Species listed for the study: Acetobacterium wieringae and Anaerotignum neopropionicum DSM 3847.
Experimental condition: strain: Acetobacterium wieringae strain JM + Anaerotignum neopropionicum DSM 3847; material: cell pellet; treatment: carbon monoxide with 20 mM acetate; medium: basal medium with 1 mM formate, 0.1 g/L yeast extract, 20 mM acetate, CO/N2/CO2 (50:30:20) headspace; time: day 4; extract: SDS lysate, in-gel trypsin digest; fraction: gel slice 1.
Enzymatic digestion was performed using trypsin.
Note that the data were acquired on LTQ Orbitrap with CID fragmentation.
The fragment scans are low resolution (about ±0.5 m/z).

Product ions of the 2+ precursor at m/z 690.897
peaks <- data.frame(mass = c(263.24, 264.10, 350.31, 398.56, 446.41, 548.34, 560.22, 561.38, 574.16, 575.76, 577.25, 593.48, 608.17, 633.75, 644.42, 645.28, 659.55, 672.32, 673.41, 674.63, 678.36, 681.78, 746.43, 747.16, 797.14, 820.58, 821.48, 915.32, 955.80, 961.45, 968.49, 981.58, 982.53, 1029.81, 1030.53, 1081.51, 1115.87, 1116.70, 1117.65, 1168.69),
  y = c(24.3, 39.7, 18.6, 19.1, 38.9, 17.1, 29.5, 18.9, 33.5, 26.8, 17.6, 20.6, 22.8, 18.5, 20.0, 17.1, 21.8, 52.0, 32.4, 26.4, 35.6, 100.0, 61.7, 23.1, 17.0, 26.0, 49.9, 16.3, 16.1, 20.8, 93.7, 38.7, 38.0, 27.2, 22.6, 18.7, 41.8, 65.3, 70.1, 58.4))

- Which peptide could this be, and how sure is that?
  VLSLFFIDEVAK
Match confidence: confident
Competing matches: nothing close

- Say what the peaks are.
  446.41 (y4); 560.22 (b5); 681.78 (precursor-18^2); 820.58 (b7); 821.48 (y7); 968.49 (y8); 1081.51 (y9); 1168.69 (y10)

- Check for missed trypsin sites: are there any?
  No.

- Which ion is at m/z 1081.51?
  Peak at m/z 1081.51, assigned y9: the last 9 residues (LFFIDEVAK), charge 1+.